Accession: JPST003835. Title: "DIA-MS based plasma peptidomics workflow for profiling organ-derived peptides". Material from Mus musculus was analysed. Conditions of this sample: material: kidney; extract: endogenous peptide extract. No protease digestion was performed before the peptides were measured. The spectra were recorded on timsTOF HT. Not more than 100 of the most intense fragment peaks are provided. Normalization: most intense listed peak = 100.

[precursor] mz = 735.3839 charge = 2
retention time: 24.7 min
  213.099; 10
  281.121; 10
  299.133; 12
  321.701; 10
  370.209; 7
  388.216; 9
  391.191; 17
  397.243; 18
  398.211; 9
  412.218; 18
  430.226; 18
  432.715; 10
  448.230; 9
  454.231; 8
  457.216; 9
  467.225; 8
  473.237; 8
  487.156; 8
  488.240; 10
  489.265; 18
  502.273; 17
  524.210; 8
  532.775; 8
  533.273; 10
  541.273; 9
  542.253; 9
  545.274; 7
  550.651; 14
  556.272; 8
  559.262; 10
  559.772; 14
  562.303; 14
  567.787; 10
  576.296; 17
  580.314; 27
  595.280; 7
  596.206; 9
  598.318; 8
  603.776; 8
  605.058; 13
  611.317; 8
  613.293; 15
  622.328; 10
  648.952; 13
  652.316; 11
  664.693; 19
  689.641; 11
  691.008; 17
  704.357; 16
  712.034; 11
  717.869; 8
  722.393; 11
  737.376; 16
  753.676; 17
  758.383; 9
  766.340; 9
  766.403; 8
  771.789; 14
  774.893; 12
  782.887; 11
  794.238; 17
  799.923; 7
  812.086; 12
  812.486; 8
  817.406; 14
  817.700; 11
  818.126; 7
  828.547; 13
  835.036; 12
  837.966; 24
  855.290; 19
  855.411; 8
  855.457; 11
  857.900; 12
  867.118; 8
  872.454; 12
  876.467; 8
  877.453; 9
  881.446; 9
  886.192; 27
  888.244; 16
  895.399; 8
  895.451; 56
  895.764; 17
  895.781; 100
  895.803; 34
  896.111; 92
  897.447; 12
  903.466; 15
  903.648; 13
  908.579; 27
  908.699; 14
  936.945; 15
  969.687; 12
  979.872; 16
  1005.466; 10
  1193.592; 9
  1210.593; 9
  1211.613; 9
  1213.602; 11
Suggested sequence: LSVPSNPAQSTQLQ 90%
Molecular formula: C62H104N18O23
Calculated mass: 1468.7522 Da
Mass error: +0.7 ppm
Backbone bonds with an ion: 7 of 13
Organism: Mus musculus
Residues the ladder does not order: L1-P4, S5-N6, P7-A8, L13-Q14
Fragment matches: {"b(6)-H2O": 580.314, "b(4)": 397.243, "y(4)": 489.265, "y(5)": 576.296, "y(6)": 704.357, "y(8)": 872.454, "y(5)-NH3": 559.262, "y(7)-NH3": 758.383, "b(12)-NH3": 1193.592, "b(9)-NH3": 877.453, "b(12)": 1210.593, "y(3)": 388.216, "y(8)-NH3": 855.411, "b(6)": 598.318, "b(8)": 766.403, "b(9)-H2O": 876.467, "y(3)-H2O": 370.209}